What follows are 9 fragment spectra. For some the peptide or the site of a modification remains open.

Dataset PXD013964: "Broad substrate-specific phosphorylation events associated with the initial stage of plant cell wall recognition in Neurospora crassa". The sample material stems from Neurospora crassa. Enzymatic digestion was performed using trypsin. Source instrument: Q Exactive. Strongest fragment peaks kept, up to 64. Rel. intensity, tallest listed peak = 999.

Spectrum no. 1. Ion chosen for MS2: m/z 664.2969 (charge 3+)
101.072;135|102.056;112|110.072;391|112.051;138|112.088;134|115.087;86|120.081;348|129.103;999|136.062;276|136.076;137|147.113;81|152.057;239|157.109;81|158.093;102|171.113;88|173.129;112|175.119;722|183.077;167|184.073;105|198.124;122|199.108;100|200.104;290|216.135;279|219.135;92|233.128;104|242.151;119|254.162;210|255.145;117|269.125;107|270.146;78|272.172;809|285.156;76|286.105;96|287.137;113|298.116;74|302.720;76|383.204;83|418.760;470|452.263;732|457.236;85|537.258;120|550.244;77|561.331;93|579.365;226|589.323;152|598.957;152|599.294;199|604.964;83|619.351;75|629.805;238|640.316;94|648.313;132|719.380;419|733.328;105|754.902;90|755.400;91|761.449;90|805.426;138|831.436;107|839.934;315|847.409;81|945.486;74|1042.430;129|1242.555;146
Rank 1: AQSLGHDAFRDQDPT(ph)PR
Assignment confidence: 90%
Formula: C80H124N27O31P | Error: -0.3 ppm
Interpreted peaks: y2+ (272.172); y4-H3PO4+ (452.263); y1+ (175.119); imm(H) (110.072); imm(F) (120.081); b2+ (200.104); y2-H2O+ (254.162); b2-NH3+ (183.077); imm(Q) (101.072); imm(R-NH3) (112.088); y2-NH3+ (255.145); b3+ (287.137); b3-H2O+ (269.125); y1-NH3+ (158.093); b5+ (457.236); y15-H3PO4++ (847.409); y1-H2O+ (157.109); y4+ (550.244)

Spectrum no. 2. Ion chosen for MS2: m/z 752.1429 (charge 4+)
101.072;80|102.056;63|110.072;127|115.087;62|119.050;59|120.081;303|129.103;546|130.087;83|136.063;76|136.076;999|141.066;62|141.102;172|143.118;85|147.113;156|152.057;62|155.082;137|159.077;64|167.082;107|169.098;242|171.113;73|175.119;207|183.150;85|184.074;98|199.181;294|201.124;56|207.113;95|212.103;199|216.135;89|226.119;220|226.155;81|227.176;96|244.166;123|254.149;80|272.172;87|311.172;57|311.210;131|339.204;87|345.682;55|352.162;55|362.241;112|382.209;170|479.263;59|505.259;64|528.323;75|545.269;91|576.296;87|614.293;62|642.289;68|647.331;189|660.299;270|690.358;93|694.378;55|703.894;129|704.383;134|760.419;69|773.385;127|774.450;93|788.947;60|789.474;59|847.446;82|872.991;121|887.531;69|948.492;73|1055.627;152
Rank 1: LLPGVQYDIYPAGIAS(ph)PNPALNQAVSKK with an M+1 precursor
Assignment confidence: 85%
Also possible: another sequence or form (15%)
Formula: C134H215N34O42P | Protein: MIF4G domain-containing protein (NCU07868, U9WGE0)
Interpreted peaks: imm(Y) (136.076); y1-H2O+ (129.103); a2+ (199.181); internal-PGVQYD (660.299); internal-PAG (226.119); internal-PGVQ (382.209); y1+ (147.113); y10+ (1055.627); y14-H3PO4++ (703.894); y18-H3PO4++ (872.991); y3+ (362.241); b2+ (227.176); y7+ (774.450); internal-PAGI (339.204); y1-NH3+ (130.087); imm(Q) (101.072); internal-PGV (254.149); y10++ (528.323); y8+ (887.531); y16-H3PO4++ (788.947)

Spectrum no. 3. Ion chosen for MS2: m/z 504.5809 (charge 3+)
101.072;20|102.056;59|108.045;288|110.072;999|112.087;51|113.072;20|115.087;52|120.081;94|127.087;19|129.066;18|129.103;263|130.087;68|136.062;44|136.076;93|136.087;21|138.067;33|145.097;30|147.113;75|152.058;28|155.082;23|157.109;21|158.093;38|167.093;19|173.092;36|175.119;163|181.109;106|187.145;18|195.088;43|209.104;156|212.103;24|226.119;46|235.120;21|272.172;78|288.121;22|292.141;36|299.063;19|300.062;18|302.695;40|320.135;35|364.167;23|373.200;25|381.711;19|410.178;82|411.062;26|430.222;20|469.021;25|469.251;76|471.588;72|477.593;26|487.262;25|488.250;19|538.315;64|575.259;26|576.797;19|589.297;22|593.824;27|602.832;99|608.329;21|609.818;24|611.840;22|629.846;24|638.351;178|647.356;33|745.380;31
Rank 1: HAESLIHRPS(ph)GAR with an M+1 precursor
Assignment confidence: 60%
Also possible: HAES(ph)LIHRPSGAR with an M+1 precursor (25%); another sequence or form (15%)
The fragments leave the site open.
Protein: DENN domain-containing protein (NCU03364, V5IPS0)
Interpreted peaks (best match): imm(H) (110.072); y12-H3PO4++ (638.351); y1+ (175.119); b2+ (209.104); a2+ (181.109); y11-H3PO4++ (602.832); y5-H3PO4+ (469.251); p-H3PO4+++ (471.588); y10-H3PO4++ (538.315); imm(E) (102.056); imm(R-NH3) (112.087); y1-NH3+ (158.093); b3-H2O+ (320.135); internal-AES (288.121); y1-H2O+ (157.109); internal-GA-CO (101.072); y7-H3PO4++ (381.711); internal-GA (129.066)

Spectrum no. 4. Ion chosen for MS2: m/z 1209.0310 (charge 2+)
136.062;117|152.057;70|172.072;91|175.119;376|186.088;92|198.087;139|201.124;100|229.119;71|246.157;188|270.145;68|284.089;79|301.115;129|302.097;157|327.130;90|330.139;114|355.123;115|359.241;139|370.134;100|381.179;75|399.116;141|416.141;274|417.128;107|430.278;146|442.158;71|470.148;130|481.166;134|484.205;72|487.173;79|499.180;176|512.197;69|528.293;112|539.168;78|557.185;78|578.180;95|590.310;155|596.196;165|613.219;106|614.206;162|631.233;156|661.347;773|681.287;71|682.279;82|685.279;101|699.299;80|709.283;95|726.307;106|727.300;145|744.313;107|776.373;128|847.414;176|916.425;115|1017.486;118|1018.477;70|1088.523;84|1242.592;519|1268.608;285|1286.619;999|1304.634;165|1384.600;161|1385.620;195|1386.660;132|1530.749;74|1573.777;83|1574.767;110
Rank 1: GSANGEDISTVPTATS(ph)ADAC(cam)ALAR with an M+2 precursor
Assignment confidence: 90%
Also possible: GSANGEDISTVPTAT(ph)SADAC(cam)ALAR with an M+2 precursor (10%)
The fragments leave the site open.
Formula: C93H156N29O42PS | Protein: Sulfate permease 2 (cys-14, P23622)
Interpreted peaks (best match): y13-H3PO4+ (1286.619); y6+ (661.347); y1+ (175.119); internal-NGED (416.141); y2+ (246.157); b6-NH3+ (499.180); y8+ (847.414); b7-NH3+ (614.206); y13+ (1384.600); internal-GED (302.097); b7+ (631.233); y5+ (590.310); y4+ (430.278); y3+ (359.241); b3-H2O+ (198.087); internal-NGE (301.115); y7+ (776.373); y10-H3PO4+ (1017.486); y9-H3PO4+ (916.425); b4+ (330.139); y16-H3PO4+ isotope (1574.767); b8+ (744.313); b8-H2O+ (726.307); b7-H2O+ (613.219); internal-IS (201.124); b5-NH3+ (370.134); internal-AN (186.088); internal-NG (172.072); y11-H3PO4+ (1088.523); y16-H3PO4+ (1573.777); internal-GED-H2O (284.089); internal-DI (229.119); internal-PTA (270.145)

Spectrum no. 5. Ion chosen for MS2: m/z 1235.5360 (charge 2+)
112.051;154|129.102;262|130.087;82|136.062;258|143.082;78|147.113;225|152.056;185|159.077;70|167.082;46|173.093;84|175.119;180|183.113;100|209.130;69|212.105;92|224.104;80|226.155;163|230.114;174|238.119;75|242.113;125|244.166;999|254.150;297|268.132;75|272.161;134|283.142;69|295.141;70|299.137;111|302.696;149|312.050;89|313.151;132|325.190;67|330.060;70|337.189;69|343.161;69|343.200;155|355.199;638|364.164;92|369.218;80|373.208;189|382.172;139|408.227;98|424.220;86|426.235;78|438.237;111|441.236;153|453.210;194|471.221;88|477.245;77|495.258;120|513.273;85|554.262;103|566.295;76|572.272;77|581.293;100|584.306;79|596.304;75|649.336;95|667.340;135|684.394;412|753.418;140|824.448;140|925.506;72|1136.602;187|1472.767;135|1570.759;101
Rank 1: GTPVGEPADDDSLNTAAMRTNT(ph)R with an M+1 precursor
Assignment confidence: 20%
Also possible: GTPVGEPADDDSLNTAAMRT(ph)NTR with an M+1 precursor (15%); GTPVGEPADDDSLNT(ph)AAMRTNTR with an M+1 precursor (5%); another sequence or form (60%)
The fragments leave the site open.
Interpreted peaks (best match): b4+ (355.199); y1+ (175.119); b3-H2O+ (238.119); b2+ (159.077); b4-H2O+ (337.189)

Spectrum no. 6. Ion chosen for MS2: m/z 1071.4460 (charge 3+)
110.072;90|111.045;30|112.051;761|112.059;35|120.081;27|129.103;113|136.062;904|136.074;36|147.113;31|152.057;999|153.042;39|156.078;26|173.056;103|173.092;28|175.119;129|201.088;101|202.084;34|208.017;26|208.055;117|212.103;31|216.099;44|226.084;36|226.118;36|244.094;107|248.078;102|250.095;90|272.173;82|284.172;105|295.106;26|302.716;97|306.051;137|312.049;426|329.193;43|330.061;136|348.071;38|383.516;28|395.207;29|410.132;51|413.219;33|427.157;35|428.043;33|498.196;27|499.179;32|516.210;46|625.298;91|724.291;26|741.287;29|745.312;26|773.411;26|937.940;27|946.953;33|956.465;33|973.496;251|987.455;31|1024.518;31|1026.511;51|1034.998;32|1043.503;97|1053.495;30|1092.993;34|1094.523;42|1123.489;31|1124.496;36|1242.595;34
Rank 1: DGASNAGNAAT(ph)PNGSQTGISRPPSMS(ph)PDEHK with an M+1 precursor
Assignment confidence: 30%
Also possible: DGASNAGNAAT(ph)PNGSQTGIS(ph)RPPSMSPDEHK with an M+1 precursor (20%); DGASNAGNAAT(ph)PNGS(ph)QTGISRPPSMSPDEHK with an M+1 precursor (15%); DGASNAGNAAT(ph)PNGSQT(ph)GISRPPSMSPDEHK with an M+1 precursor (10%); another sequence or form (25%)
The fragments leave the site open.
Interpreted peaks (best match): y1-H2O+ (129.103); b3+ (244.094); y2+ (284.172); b2+ (173.056); y5+ (625.298); imm(H) (110.072); b6+ (516.210); a3+ (216.099); b13-H3PO4+ isotope (1124.496); b3-H2O+ (226.084); b5-H2O+ (427.157); y20-NH3++ (1092.993); y3+ (413.219); y18-H3PO4++ (946.953); b6-NH3+ (499.179); y1+ (147.113); b13-H3PO4+ (1123.489); y3-H2O+ (395.207); b9-NH3+ (741.287); b6-H2O+ (498.196)

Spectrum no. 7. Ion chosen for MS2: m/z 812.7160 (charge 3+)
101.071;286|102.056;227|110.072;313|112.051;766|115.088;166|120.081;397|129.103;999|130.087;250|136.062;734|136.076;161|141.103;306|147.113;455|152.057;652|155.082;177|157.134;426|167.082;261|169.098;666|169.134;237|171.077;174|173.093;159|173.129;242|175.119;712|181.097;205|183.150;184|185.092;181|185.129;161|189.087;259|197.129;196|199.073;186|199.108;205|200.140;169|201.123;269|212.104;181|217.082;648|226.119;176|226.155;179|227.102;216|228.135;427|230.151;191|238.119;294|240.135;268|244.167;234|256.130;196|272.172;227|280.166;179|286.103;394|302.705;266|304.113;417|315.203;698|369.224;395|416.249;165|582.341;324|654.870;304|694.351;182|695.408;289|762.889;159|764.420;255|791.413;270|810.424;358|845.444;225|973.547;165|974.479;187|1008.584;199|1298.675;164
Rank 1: TDSLPT(ph)PKDEPSLEEAQTTPAK with an M+1 precursor
Assignment confidence: 50%
Also possible: TDSLPTPKDEPS(ph)LEEAQTTPAK with an M+1 precursor (40%)
The fragments leave the site open.
Protein: Bromodomain protein-3 (bdp-3, V5IPQ4)
Interpreted peaks (best match): y1-H2O+ (129.103); y3+ (315.203); b2+ (217.082); y1+ (147.113); b3+ (304.113); b3-H2O+ (286.103); imm(Q) (101.071); y2-NH3+ (201.123); a2+ (189.087); y1-NH3+ (130.087); imm(E) (102.056); y8+ (845.444); y9+ (974.479); b2-H2O+ (199.073); y2-H2O+ (200.140); y4+ (416.249)

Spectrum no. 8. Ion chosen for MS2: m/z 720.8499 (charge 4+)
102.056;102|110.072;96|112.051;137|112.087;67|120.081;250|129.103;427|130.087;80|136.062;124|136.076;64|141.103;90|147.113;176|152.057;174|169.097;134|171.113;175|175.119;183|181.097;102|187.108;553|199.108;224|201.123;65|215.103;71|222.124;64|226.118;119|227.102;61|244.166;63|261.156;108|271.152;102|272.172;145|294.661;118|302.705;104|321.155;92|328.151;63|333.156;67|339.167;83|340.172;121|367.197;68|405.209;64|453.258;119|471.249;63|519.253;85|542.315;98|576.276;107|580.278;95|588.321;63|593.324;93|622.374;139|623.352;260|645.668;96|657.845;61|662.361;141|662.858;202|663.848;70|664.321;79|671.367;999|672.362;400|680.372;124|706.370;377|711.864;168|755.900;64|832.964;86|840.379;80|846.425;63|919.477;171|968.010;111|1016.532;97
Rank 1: DVPT(ph)PASTPPPTEVPETLVQSDNRPR
Assignment confidence: 45%
Also possible: DVPTPAST(ph)PPPTEVPETLVQSDNRPR (30%); DVPTPAS(ph)TPPPTEVPETLVQSDNRPR (10%)
The fragments leave the site open.
Protein: Ribonucleoside-diphosphate reductase large chain (rnr-1, Q9UW15)
Interpreted peaks (best match): a2+ (187.108); y12++ (706.370); y1+ (175.119); y16++ (919.477); y2+ (272.172); y17++ (968.010); imm(E) (102.056); y4+ (542.315); y18++ (1016.532); y17+++ (645.668); y10++ (593.324); b2+ (215.103); imm(R-NH3) (112.087); y13++ (755.900); y12+++ (471.249); internal-PTE (328.151); y11++ (657.845)

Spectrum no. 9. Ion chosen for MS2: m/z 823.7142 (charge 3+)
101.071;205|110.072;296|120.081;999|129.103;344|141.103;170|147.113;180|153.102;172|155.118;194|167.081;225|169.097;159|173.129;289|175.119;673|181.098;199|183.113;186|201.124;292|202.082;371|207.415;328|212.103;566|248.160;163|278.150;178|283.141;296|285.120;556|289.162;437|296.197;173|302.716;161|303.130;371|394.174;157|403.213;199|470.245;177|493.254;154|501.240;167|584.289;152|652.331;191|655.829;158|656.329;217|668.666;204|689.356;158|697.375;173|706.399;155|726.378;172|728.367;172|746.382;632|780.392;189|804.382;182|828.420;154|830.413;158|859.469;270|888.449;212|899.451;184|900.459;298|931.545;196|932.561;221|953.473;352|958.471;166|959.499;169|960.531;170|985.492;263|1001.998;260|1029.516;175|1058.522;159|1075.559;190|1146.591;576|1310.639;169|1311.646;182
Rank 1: FGLGGPRGSFSSAGGSS(ph)VQSSMVTK with an M+1 precursor
Assignment confidence: 20%
Also possible: FGLGGPRGS(ph)FSSAGGSSVQSSMVTK with an M+1 precursor (10%); FGLGGPRGSFSSAGGS(ph)SVQSSMVTK with an M+1 precursor (10%); FGLGGPRGSFS(ph)SAGGSSVQSSMVTK with an M+1 precursor (10%); another sequence or form (50%)
The fragments leave the site open.
Interpreted peaks (best match): imm(F) (120.081); y1-H2O+ (129.103); imm(Q) (101.071); y6+ (652.331); y7+ (780.392); y1+ (147.113); b10-H2O+ (958.471); y2+ (248.160)